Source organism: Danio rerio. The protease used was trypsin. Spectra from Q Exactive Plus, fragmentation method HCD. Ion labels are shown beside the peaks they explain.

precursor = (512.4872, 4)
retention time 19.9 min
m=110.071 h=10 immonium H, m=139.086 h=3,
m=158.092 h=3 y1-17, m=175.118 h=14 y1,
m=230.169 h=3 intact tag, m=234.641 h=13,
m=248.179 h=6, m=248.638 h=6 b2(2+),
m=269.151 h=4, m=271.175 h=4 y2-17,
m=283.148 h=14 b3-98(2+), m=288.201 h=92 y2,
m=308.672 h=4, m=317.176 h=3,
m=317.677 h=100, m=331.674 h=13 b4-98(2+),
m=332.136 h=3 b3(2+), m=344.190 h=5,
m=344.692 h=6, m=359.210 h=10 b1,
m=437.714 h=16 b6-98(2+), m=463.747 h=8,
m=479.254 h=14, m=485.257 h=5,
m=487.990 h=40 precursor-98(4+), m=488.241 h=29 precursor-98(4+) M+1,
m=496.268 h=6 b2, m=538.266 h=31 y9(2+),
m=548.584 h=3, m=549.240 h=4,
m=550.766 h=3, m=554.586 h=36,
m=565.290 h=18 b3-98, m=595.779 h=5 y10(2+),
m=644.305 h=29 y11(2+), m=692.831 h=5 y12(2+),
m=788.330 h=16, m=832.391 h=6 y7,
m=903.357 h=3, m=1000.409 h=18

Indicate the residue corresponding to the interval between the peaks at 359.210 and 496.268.
The gap comes to 137.058. The residue that fits is histidine (H), residue mass 137.059.

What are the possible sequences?
[TMT6plex]-EHS[Phospho]PPDSRPNMSDLR [confident]

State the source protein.
Uncharacterized protein isoform X1 (LOC100329848, A0AC58IZY6), residues 142 to 156.